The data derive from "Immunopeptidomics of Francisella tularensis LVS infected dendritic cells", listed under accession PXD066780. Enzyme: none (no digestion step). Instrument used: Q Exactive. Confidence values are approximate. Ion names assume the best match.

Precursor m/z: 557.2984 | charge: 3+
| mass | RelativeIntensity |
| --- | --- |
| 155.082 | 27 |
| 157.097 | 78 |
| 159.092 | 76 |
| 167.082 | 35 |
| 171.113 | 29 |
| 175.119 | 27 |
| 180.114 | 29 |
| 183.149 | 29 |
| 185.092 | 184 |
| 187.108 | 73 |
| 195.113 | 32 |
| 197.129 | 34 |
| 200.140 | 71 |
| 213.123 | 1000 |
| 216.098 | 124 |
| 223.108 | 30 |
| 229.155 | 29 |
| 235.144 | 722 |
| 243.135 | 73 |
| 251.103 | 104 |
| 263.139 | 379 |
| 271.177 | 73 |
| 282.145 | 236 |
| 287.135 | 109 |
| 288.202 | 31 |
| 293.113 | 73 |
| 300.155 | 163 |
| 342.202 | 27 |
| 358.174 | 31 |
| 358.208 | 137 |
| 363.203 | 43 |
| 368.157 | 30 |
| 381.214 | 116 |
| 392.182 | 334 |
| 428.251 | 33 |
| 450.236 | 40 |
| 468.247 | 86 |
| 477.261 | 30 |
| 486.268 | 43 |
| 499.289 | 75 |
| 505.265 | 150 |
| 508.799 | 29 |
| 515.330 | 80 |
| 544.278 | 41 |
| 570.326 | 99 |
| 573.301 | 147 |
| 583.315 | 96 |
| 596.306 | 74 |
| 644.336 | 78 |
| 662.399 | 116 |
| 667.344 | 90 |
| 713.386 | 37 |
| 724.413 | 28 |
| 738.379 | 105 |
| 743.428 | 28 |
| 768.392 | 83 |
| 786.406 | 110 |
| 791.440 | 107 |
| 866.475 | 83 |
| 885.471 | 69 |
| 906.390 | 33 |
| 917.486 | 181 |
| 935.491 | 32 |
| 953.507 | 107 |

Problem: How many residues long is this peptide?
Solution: Number of residues: 16.

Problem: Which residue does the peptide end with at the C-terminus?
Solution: The residue is proline (P).

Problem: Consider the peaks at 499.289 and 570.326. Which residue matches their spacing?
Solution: Taking the difference yields 71.037, in agreement with alanine (A), residue mass 71.037.

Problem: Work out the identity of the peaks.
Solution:
- 213.12: y2
- 300.16: y3
- 428.25: y4
- 499.29: y5
- 570.33: y6
- 486.27: y10++
- 583.32: y12++
- 263.14: b2
- 392.18: b3
- 505.27: b4
- 786.41: b7
- 885.47: b8
- 195.11: y2-H2O
- 282.15: y3-H2O
- 866.48: y9-H2O
- 953.51: y10-H2O
- 477.26: y10-H2O++
- 768.39: b7-H2O
- 235.14: a2
- 157.10: PS-CO internal
- 167.08: PS-H2O internal
- 185.09: PS internal
- 187.11: SV internal
- 200.14: AK internal
- 216.10: SQ internal
- 243.14: EL internal
- 271.18: AAK internal
- 287.14: SQA internal
- 342.20: VEL internal
- 358.17: SQAA internal
- 358.21: AAKS internal
- 381.21: PPSV internal
- 468.25: PPSVS internal
- 596.31: PPSVSQ internal

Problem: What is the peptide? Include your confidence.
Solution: YVELPPSVSQAAKSPP
Probability: 0.99